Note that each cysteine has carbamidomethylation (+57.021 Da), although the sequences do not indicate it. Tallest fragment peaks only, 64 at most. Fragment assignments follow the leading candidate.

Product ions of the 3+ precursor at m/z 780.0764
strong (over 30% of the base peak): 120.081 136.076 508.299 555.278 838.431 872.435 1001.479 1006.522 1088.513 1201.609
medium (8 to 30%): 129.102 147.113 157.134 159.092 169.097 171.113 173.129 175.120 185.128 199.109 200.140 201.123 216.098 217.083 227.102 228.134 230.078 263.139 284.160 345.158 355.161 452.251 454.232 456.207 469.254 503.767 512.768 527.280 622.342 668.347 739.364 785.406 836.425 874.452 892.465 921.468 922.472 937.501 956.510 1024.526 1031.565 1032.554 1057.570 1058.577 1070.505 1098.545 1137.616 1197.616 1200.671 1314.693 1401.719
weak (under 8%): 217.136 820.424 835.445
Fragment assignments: -
First choice: unknown
Observed mass: 2337.207 Da

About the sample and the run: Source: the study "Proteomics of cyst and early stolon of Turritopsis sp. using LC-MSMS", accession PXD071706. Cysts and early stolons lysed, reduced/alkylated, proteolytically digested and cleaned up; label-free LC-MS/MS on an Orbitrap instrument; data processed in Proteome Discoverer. Sample details: organism: Turritopsis sp; material: early stolon; treatment: mechanical injury. enzyme=trypsin. Acquisition: HCD on LTQ Orbitrap.